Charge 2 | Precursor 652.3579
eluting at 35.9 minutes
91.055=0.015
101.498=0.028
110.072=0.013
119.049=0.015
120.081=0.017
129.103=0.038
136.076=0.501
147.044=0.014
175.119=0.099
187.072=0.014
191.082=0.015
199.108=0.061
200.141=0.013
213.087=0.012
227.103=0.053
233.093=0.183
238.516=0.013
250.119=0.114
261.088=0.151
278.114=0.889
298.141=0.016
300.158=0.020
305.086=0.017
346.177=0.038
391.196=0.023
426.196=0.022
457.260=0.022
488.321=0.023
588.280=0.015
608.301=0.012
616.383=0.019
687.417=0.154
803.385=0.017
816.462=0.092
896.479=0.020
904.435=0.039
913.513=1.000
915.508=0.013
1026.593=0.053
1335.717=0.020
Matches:
- YNIPEAQTVIR (prob. 0.99)
Molecular formula: C58H94N16O18; Calculated monoisotopic mass: 1302.6932 Da; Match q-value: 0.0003; Organism: Sordaria macrospora; Residues the ladder does not order: Y1-N2, T8-I10
Fragment ions:
136.076: Imm-Y
175.119: y1
199.108: PE-CO internal
227.103: PE internal
250.119: a2
261.088: b2-NH3
278.114: b2
298.141: PEA internal
391.196: b3
457.260: y8^2
488.321: y4
616.383: y5
687.417: y6
816.462: y7
896.479: y8-NH3
913.513: y8
1026.593: y9

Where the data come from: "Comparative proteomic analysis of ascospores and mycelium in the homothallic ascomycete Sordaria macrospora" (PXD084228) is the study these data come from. The biological source of the sample is Sordaria macrospora. Mycelium (liquid SWG, 4 days) or ascospores (solid SWG, 9-12 days) ground in liquid nitrogen, lysed; 12% SDS-PAGE lanes cut into 6 slices, in-gel digestion, C18 STAGE tips; nanoLC C18 on Q Exactive HF, data-dependent top-10 HCD. Experimental condition: genotype: wild type; medium: SWG medium. Cleaved with trypsin. The fragmentation method was HCD, and the measurements were made on Q Exactive HF.